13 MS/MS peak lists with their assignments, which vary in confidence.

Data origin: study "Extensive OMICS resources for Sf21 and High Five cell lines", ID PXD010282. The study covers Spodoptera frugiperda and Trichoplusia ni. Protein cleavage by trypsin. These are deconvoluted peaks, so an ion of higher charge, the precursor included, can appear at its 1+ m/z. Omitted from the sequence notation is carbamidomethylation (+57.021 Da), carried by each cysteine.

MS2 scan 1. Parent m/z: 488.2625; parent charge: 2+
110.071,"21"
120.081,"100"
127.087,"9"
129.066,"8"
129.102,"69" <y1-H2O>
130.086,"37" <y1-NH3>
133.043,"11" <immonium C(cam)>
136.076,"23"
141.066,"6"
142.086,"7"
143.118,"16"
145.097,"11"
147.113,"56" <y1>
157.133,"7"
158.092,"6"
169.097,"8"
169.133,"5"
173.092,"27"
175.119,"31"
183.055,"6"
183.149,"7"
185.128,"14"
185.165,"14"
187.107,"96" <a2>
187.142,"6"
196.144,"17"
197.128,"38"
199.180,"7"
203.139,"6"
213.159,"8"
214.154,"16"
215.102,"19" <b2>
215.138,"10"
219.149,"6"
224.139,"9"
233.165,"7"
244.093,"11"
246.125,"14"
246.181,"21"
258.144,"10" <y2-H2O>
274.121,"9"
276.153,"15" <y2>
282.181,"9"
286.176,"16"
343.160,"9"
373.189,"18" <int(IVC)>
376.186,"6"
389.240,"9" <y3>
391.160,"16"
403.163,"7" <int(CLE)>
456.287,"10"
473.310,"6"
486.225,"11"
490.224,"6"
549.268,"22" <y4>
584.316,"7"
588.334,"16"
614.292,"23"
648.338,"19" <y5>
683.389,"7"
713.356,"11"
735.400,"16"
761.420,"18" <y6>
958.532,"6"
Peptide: DVIVCLEK
Estimated confidence: fairly high
Precursor neutral mass: 974.510 Da

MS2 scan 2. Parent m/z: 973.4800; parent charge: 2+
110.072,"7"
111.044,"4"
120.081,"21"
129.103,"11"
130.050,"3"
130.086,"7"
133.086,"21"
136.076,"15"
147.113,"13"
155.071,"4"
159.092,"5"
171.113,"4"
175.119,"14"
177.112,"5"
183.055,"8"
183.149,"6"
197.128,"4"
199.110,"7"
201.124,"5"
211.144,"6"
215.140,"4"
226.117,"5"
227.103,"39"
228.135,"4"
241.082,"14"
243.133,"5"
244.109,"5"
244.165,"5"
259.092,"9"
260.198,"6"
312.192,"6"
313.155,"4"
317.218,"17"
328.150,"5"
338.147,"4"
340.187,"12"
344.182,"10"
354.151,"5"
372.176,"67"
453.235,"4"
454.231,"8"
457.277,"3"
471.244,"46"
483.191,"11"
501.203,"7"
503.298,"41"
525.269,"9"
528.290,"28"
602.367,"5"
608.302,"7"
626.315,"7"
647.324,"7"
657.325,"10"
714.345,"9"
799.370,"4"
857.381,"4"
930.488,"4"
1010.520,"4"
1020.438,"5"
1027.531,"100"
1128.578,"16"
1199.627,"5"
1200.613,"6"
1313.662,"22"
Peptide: none found
Precursor neutral mass: 1944.945 Da

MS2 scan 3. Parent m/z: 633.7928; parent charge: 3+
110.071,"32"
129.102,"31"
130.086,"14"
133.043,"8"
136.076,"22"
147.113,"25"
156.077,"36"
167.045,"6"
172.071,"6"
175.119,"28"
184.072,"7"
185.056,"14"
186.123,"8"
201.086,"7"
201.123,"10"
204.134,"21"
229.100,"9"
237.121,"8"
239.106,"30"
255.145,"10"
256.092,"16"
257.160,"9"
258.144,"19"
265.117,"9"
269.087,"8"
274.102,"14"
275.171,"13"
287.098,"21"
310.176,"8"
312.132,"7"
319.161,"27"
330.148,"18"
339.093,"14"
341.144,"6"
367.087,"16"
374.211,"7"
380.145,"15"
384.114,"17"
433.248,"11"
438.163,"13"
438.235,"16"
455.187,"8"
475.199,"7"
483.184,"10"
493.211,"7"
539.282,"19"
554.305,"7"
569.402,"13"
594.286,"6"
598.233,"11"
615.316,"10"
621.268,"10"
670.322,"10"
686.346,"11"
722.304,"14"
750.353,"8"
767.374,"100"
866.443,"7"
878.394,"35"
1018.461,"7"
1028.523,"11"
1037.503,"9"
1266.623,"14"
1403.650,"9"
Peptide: no confident match
Precursor neutral mass: 1898.357 Da

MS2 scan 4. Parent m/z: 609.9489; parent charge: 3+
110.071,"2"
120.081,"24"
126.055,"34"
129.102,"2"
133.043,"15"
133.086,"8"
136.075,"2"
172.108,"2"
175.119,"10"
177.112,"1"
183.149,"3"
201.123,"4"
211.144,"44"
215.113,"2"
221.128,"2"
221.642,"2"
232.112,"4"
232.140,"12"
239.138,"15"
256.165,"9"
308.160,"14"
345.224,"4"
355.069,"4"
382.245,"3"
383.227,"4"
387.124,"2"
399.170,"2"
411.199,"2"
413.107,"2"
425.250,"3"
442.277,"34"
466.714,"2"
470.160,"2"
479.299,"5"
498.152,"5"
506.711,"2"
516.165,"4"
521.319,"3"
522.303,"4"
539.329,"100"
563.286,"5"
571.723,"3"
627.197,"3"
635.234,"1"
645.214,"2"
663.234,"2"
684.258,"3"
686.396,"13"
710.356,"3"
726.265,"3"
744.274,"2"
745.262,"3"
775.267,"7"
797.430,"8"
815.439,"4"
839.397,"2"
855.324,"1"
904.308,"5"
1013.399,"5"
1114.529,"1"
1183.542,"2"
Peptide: no reliable match
Precursor neutral mass: 1826.825 Da

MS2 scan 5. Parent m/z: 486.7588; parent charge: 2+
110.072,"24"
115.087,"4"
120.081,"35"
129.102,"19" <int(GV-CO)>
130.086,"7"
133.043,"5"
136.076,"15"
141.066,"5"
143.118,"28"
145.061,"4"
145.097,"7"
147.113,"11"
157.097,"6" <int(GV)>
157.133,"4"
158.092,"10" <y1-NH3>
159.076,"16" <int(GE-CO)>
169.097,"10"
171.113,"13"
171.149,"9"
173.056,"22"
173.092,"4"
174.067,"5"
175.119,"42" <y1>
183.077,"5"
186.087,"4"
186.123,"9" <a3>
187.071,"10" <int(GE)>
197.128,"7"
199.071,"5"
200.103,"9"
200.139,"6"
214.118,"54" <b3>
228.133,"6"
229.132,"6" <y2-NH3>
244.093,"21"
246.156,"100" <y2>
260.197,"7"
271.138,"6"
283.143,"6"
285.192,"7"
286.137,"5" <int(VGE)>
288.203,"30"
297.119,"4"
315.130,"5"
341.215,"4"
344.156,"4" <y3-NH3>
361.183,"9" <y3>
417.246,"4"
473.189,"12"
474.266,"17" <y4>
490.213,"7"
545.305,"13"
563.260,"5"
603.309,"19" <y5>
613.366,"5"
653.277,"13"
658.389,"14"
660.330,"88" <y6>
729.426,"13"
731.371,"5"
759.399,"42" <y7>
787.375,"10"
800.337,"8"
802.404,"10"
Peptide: GGVVGELDAR
Estimated confidence: high
Precursor neutral mass: 971.503 Da

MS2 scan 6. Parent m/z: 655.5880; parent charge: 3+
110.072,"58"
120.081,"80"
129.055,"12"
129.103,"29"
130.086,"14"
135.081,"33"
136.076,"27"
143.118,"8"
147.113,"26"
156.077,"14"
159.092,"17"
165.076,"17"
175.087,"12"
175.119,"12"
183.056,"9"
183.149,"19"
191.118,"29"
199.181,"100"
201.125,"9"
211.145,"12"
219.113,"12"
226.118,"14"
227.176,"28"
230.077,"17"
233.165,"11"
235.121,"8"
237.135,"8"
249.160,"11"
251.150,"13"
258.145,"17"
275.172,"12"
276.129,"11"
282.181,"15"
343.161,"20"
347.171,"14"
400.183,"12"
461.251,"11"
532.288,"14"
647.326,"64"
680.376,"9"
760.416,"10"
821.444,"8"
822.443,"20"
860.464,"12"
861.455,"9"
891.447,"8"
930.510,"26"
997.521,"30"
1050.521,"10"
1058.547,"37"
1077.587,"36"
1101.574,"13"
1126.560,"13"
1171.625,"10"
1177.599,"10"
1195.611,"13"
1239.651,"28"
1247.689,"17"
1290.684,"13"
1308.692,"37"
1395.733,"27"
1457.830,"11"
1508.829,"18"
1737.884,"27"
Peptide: none found
Precursor neutral mass: 1963.742 Da

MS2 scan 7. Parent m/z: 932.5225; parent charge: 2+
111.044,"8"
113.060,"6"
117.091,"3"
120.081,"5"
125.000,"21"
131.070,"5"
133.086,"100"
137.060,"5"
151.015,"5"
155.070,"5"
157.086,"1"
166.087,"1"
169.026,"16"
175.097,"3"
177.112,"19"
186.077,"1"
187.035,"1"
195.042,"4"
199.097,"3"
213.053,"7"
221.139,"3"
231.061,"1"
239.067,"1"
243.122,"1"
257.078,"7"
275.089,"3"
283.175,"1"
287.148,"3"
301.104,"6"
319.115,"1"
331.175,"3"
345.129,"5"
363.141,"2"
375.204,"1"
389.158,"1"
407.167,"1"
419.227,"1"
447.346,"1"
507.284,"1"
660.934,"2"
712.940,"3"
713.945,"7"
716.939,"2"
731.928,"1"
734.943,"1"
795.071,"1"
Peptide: unknown
Precursor neutral mass: 1863.030 Da

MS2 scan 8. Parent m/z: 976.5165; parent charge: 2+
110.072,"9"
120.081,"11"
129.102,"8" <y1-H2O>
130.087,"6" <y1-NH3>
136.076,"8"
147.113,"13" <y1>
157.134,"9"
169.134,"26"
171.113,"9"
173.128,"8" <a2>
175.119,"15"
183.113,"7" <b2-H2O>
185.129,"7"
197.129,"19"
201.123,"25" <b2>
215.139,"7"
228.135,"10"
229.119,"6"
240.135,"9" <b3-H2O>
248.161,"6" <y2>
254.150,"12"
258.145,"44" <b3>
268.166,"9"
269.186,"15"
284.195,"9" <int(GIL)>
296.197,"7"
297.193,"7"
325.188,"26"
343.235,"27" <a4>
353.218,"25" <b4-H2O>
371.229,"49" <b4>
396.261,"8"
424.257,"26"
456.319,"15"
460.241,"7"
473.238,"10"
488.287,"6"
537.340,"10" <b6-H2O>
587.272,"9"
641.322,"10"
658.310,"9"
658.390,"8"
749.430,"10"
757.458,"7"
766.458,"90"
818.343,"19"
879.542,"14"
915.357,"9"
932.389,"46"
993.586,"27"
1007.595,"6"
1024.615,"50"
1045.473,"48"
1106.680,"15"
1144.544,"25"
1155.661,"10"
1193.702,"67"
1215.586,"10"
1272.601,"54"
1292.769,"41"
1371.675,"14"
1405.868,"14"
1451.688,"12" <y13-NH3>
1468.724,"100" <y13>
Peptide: ISGILAKM(ox)KEGAETMQTK
Estimated confidence: low
Also possible: ISGILAKMKEGAETM(ox)QTK (very low)
Positional isomers that this scan does not fully resolve.
Precursor neutral mass: 1951.018 Da

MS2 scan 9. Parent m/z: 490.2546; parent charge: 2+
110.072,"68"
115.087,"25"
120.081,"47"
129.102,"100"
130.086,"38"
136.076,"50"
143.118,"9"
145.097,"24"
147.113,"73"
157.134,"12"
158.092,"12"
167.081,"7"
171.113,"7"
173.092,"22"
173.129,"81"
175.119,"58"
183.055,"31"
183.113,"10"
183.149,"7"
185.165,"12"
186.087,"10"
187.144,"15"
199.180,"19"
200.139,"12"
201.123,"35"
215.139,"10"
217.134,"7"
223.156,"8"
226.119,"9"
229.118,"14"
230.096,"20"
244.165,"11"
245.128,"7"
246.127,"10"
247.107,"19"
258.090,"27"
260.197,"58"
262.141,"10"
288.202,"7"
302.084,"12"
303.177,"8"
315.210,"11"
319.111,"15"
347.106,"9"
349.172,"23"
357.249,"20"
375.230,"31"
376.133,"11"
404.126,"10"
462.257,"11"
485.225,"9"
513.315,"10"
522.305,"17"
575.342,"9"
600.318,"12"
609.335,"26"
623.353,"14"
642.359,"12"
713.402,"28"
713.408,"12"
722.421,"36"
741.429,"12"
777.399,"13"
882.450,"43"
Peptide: unassigned
Precursor neutral mass: 978.495 Da

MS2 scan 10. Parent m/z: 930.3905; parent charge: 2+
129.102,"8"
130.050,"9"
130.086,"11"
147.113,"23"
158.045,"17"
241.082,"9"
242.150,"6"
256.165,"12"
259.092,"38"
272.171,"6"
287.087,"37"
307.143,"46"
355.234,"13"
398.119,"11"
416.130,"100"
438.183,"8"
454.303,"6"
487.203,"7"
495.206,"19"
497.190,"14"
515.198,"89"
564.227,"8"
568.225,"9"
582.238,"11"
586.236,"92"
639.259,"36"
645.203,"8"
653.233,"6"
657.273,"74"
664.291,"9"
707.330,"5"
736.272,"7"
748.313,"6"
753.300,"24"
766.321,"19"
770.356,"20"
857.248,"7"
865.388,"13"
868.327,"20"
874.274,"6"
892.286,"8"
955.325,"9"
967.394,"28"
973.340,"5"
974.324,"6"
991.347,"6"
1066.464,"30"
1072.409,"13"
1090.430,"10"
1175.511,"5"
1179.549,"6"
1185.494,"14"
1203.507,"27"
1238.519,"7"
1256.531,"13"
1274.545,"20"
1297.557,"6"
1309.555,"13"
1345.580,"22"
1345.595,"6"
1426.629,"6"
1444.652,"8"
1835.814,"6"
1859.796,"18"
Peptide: unidentified
Precursor neutral mass: 1858.766 Da

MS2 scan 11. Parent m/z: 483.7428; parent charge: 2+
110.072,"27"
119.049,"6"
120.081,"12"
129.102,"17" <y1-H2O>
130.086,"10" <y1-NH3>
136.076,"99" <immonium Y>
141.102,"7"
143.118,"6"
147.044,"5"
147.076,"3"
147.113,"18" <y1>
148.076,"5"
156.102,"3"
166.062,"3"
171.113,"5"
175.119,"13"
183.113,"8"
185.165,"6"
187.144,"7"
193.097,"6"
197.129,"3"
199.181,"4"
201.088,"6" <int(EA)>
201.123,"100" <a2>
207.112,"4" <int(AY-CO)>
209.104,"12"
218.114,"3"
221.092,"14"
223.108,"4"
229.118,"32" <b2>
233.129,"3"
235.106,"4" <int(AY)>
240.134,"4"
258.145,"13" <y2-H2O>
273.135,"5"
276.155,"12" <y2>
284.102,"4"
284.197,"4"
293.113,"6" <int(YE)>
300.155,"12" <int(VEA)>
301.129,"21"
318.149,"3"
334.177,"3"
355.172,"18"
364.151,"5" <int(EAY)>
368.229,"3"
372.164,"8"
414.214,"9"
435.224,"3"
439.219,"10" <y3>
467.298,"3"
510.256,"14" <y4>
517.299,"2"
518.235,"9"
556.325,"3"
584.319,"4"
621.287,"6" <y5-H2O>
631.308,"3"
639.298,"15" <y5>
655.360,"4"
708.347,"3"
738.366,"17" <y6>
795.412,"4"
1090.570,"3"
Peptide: DLVEAYEK
Estimated confidence: high
Precursor neutral mass: 965.471 Da

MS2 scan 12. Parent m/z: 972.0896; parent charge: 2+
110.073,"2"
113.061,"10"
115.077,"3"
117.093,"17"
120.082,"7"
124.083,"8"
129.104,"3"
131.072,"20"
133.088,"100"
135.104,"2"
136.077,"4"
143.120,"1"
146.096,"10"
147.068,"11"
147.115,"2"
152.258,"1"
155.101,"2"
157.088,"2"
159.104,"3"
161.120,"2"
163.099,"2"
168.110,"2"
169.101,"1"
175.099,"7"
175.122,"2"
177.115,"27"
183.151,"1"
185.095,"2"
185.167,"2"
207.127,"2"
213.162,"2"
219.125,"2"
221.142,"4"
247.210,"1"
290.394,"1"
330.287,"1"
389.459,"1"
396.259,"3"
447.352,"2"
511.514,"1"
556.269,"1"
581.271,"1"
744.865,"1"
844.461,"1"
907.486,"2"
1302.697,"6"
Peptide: unknown
Precursor neutral mass: 1942.165 Da

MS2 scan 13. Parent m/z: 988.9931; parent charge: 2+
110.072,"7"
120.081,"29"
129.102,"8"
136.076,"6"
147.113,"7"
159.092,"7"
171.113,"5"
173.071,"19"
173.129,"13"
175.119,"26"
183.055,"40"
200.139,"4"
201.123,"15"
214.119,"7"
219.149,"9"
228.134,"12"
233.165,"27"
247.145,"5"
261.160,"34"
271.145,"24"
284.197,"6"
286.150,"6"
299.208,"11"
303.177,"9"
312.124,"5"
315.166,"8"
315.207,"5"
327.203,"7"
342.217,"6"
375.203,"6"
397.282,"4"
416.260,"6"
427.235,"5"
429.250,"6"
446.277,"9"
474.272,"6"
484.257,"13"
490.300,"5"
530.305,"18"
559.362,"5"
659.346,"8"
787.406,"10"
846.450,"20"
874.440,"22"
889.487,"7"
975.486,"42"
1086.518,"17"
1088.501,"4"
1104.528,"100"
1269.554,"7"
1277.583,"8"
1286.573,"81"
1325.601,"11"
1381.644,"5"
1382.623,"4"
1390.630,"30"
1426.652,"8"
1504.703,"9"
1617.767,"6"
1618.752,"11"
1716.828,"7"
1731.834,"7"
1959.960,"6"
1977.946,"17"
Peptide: unassigned
Precursor neutral mass: 1975.972 Da